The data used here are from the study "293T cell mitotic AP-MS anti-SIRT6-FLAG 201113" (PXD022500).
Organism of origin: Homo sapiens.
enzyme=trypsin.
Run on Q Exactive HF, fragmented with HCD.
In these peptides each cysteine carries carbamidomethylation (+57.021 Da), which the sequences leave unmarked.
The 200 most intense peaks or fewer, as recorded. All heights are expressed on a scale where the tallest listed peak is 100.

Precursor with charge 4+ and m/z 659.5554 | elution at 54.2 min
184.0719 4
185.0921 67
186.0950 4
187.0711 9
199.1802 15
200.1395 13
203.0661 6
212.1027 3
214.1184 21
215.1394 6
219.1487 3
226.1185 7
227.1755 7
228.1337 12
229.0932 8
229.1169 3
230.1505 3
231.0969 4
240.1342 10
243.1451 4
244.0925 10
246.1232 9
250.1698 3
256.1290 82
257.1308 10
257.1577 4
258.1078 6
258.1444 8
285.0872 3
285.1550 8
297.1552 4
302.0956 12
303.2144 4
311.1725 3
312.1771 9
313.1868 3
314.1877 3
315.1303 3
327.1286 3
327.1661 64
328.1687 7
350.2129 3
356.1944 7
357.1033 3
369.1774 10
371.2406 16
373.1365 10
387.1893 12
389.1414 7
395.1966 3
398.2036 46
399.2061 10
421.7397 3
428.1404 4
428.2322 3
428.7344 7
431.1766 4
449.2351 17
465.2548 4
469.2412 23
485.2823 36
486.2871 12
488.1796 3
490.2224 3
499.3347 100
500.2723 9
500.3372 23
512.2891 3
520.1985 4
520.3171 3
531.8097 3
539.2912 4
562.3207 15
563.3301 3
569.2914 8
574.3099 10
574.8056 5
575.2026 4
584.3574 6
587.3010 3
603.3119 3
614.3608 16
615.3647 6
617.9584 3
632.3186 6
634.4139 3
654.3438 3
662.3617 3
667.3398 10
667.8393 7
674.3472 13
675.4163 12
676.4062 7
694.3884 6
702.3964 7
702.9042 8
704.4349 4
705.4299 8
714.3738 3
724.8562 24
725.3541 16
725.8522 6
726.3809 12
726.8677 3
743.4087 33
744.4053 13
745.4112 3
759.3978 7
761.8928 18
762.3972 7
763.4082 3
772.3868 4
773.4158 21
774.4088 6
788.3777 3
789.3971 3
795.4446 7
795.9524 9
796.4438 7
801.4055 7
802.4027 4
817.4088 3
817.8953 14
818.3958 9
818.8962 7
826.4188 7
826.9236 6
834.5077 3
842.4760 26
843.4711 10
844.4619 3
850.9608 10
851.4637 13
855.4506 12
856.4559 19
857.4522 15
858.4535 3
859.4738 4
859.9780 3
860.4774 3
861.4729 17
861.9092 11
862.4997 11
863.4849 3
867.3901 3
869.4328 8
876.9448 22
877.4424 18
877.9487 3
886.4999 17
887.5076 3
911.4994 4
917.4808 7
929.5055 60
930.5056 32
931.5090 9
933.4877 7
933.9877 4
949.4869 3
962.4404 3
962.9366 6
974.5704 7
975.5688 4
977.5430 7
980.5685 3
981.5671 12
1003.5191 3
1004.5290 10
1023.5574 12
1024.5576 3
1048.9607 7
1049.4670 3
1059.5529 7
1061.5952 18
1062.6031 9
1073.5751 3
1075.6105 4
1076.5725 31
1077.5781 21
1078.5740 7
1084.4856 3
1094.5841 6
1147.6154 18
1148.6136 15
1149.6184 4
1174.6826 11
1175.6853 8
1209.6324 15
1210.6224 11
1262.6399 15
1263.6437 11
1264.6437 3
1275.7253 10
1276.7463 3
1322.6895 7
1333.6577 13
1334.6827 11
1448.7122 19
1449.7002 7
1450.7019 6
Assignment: (ac)-AAAAAAAGDSDSWDADAFSVEDPVRK (almost certain)
Modified residues: acetylation on the N-terminus; Chemical formula: C112H167N31O43; Calculated mass: 2634.1834 Da; Error: +3.4 ppm; Intensity explained: 50%; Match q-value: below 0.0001; Taxon: Homo sapiens; Measured neutral mass: 2634.192 Da
Assigned peaks: 185.09 = b2, 186.10 = b2 13C, 187.07 = DA internal, 203.07 = DS internal, 214.12 = AAA internal, 228.13 = a3, 229.12 = VE internal, 244.09 = AGD internal, 250.17 = y4++, 256.13 = b3, 257.13 = b3 13C, 258.11 = ADA internal, 285.16 = AAAA internal, 303.21 = y2, 315.13 = AAGD internal, 327.17 = b4, 328.17 = b4 13C, 373.14 = DADA internal, 398.20 = b5, 399.21 = b5 13C, 421.74 = y7++, 431.18 = SVED internal, 465.25 = y8++, 469.24 = b6, 488.18 = WDAD internal, 499.33 = y4, 500.34 = y4 13C, 574.31 = y10++, 614.36 = y5, 615.36 = y5 13C, 667.34 = y12++, 667.84 = y12++ 13C, 724.86 = y13++, 725.35 = y13++ 13C, 725.85 = y13++ 13C2, 726.38 = y6-NH3, 743.41 = y6, 744.41 = y6 13C, 745.41 = y6 13C2, 817.90 = y14++, 818.40 = y14++ 13C, 818.90 = y14++ 13C2, 842.48 = y7, 911.50 = y8-H2O, 929.51 = y8, 930.51 = y8 13C, 931.51 = y8 13C2, 962.44 = y17++, 962.94 = y17++ 13C, 1059.55 = y9-NH3, 1076.57 = y9, 1077.58 = y9 13C, 1078.57 = y9 13C2, 1147.62 = y10, 1148.61 = y10 13C, 1149.62 = y10 13C2, 1262.64 = y11, 1263.64 = y11 13C, 1264.64 = y11 13C2, 1448.71 = y13